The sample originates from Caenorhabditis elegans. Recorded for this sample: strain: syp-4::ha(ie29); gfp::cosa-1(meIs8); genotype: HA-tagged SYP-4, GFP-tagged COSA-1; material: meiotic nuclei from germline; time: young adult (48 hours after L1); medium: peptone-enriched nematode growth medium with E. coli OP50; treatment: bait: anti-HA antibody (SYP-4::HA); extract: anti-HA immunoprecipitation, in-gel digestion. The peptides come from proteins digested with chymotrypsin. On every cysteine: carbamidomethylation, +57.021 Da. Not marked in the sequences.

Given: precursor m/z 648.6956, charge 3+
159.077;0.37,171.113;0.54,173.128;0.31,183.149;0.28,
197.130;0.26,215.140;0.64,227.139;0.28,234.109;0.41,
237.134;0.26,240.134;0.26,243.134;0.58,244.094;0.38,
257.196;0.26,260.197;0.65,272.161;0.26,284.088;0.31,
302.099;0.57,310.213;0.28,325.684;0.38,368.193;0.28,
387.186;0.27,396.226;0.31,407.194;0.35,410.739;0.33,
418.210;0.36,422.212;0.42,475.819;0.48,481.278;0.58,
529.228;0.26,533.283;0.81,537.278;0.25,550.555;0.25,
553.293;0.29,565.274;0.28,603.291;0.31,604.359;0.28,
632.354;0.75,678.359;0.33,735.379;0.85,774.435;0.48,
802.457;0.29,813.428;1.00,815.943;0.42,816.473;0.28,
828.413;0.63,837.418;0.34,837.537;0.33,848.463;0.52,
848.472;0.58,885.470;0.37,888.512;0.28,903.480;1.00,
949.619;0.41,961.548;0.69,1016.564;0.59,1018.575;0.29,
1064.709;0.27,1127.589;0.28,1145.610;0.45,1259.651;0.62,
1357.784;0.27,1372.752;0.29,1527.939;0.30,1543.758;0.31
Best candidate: GLPSKDHILGLPIGQHVY
Conf.: 0.90
Formula: C90H142N24O24 | Calculated mass: 1943.0629 Da | Precursor error: +1.1 ppm | Explained intensity: 31% | Bond coverage: 8 of 17 | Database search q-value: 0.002 | Protein: NADH-cytochrome b5 reductase (hpo-19, O16521) | Protein positions: 71-88 | Organism: Caenorhabditis elegans | Precursor neutral mass: 1943.065 Da | Order taken from the database: G1-L2, P3-H7, P12-I13, G14-Q15, H16-Y18
Peaks accounted for:
m/z 171.113: b2
m/z 368.193: b7++
m/z 396.226: int(PIGQ)
m/z 418.210: y3
m/z 422.212: int(GQHV)
m/z 481.278: b9++
m/z 533.283: int(PIGQH)
m/z 565.274: int(PSKDH)
m/z 603.291: y5
m/z 632.354: int(PIGQHV)
m/z 678.359: int(PSKDHI)
m/z 735.379: b7
m/z 813.428: y7
m/z 848.463: b8
m/z 961.548: b9
m/z 1018.575: b10